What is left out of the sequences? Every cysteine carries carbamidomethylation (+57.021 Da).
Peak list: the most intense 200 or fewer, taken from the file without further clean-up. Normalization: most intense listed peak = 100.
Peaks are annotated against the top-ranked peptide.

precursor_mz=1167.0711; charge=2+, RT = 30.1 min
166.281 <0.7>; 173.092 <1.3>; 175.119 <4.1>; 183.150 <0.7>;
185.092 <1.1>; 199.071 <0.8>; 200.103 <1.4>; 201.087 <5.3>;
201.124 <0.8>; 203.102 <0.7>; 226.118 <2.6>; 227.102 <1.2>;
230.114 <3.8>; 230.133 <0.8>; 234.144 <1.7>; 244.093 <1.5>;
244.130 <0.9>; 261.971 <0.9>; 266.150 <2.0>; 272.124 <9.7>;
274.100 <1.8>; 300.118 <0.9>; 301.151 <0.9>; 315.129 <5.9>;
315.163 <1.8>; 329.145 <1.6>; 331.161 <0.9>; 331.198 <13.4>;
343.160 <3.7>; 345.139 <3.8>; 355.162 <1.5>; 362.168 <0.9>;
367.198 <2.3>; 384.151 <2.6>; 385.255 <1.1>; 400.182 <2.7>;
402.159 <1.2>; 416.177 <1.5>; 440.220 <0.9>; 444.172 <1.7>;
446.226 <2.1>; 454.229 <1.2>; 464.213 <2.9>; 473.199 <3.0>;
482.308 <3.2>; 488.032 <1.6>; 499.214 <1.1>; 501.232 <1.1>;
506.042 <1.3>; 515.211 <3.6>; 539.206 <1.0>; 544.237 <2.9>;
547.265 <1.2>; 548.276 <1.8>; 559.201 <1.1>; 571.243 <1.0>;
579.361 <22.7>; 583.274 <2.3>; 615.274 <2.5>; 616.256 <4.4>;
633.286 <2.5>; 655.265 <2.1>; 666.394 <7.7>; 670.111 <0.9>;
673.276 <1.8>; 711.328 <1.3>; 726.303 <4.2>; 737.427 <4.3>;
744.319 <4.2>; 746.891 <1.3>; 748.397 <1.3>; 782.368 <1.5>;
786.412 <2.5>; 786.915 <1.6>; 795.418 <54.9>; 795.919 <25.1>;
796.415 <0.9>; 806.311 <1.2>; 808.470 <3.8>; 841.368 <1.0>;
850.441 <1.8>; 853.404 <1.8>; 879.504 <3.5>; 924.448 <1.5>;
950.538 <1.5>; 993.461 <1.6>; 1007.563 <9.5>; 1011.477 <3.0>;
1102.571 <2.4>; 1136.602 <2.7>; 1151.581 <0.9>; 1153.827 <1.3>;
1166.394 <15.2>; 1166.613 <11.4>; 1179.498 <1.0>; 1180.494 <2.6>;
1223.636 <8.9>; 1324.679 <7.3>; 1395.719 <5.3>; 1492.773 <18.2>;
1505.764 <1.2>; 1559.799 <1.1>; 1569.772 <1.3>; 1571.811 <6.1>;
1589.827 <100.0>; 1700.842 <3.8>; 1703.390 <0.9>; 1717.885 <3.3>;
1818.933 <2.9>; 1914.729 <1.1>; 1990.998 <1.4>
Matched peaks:
173.092 a2
175.119 y1
185.092 internal SP
200.103 internal AAG
201.087 b2
226.118 internal QP
230.114 internal TQ
244.093 internal AGD
244.130 a3
266.150 internal PPA
272.124 b3
301.151 internal AAAS
315.129 internal AAGD
315.163 a4
329.145 internal EAAG
343.160 b4
345.139 internal DTQ
367.198 internal PPAT
385.255 y3
400.182 b5
402.159 internal GDTQ
454.229 internal PPATS
482.308 y4
515.211 b6
579.361 y5
583.274 internal PPATSE
616.256 b7
666.394 y6
726.303 b8-H2O
737.427 y7
744.319 b8
746.891 y16++
786.412 y17-H2O++
786.915 y17-H2O++ M+1
795.418 y17++
795.919 y17++ M+1
796.415 y17++ M+2
808.470 y8
841.368 b9
850.441 y18-H2O++
879.504 y9
950.538 y10
1007.563 y11
1136.602 y12
1223.636 y13
1324.679 y14
1395.719 y15
1492.773 y16
1571.811 y17-H2O
1589.827 y17
1717.885 y18
1818.933 y19
1990.998 y21
Best candidate: AEAAGDTQPPATSEGAAAASPPPLR
Probability correct: 99%
Also possible: none
PTMs: none; Calculated monoisotopic mass: 2332.1295 Da; Precursor error: -0.8 ppm; From protein: Synaptic vesicle membrane protein VAT-1 homolog (VAT1, A0A8C0LX65); Protein positions: 32-56; Organism: Canis lupus

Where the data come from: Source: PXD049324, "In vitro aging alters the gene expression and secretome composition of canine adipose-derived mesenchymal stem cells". In terms of species, the sample is from Canis lupus familiaris. Proteins were subjected to digestion with trypsin. The peptides were measured on Q Exactive Plus.